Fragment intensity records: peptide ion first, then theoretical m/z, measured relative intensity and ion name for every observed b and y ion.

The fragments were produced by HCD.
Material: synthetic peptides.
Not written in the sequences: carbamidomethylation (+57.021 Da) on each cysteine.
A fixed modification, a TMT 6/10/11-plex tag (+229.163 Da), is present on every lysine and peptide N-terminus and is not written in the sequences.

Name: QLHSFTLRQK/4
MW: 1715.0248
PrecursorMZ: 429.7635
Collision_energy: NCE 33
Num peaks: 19
120.081 20 imm(F)
304.690 170 b_3^2+
330.721 10 y_3^2+
348.206 110 b_4^2+
358.229 430 b_1
376.276 120 y_1
387.263 30 y_4^2+
404.907 30 b_8^3+
415.914 70 y_8^3+
421.740 20 b_5^2+
437.787 170 y_5^2+
447.593 90 b_9^3+
471.313 529 b_2
504.334 80 y_2
511.321 300 y_6^2+
554.837 999 y_7^2+
608.372 20 b_3
623.367 80 y_8^2+
679.909 20 y_9^2+

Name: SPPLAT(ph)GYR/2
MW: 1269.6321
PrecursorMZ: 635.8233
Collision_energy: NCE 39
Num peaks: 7
175.119 539 y_1
317.202 999 b_1
338.182 50 y_2
395.204 300 y_3
414.255 50 b_2
624.392 270 b_4
695.429 80 b_5

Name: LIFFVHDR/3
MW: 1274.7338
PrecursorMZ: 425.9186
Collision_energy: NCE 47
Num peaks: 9
175.119 450 y_1
214.106 100 y_3^2+
290.146 150 y_2
343.254 999 b_1
427.205 170 y_3
456.338 529 b_2
526.273 60 y_4
603.407 110 b_3
673.342 20 y_5

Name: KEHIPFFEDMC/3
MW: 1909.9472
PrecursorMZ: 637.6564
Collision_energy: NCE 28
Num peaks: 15
179.048 549 y_1
310.089 150 y_2
425.116 30 y_3
427.268 90 b_3^2+
483.810 370 b_4^2+
532.337 20 b_5^2+
554.159 10 y_4
605.871 150 b_6^2+
679.405 120 b_7^2+
701.227 10 y_5
743.927 200 b_8^2+
801.440 999 b_9^2+
866.960 270 b_10^2+
945.348 30 y_7
966.614 70 b_4

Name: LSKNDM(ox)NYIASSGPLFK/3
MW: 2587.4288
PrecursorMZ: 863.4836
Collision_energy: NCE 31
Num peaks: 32
343.254 99 b_1
367.244 160 y_4^2+
376.276 444 y_1
395.755 25 y_5^2+
430.286 37 b_2
451.297 37 b_4^2+
482.787 25 y_7^2+
508.811 913 b_5^2+
523.344 345 y_2
574.847 25 y_9^2+
582.328 86 b_6^2+
636.428 62 y_3
639.350 271 b_7^2+
720.881 801 b_8^2+
733.481 604 y_4
777.424 863 b_9^2+
790.502 617 y_5
812.942 666 b_10^2+
856.458 284 b_11^2+
877.534 481 y_6
899.974 234 b_12^2+
928.485 296 b_13^2+
964.567 654 y_7
1016.614 74 b_5
1033.553 99 b_15^2+
1035.604 999 y_8
1107.088 74 b_16^2+
1123.598 74 y_16^2+
1148.688 370 y_9
1311.751 62 y_10
1440.756 37 b_8
1572.829 86 y_12

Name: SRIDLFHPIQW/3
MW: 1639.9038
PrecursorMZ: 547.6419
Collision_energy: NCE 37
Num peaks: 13
205.097 40 y_1
333.156 40 y_2
351.211 140 b_4^2+
407.753 50 b_5^2+
481.287 250 b_6^2+
543.293 20 y_4
549.817 999 b_7^2+
598.343 120 b_8^2+
654.885 50 b_9^2+
701.414 70 b_4
814.498 60 b_5
961.567 230 b_6
1098.626 70 b_7

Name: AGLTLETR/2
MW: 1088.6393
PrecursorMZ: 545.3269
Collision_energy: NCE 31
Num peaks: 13
175.119 180 y_1
276.167 999 y_2
301.207 100 b_1
358.229 40 b_2
471.313 100 b_3
518.293 10 y_4
572.361 200 b_4
619.341 40 y_5
685.445 240 b_5
732.425 20 y_6
789.446 140 y_7
814.487 879 b_6
915.535 110 b_7

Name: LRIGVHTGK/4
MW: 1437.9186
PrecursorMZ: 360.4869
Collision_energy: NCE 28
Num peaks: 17
217.152 20 y_2^2+
250.181 60 b_2^2+
267.676 170 y_3^2+
302.534 210 b_6^3+
335.234 70 b_4^2+
336.217 120 b_7^3+
343.254 20 b_1
355.224 180 b_8^3+
376.276 320 y_1
384.768 460 b_5^2+
414.250 30 y_6^2+
433.297 999 y_2
453.298 859 b_6^2+
470.793 20 y_7^2+
532.332 20 b_8^2+
534.345 200 y_3
768.529 40 b_5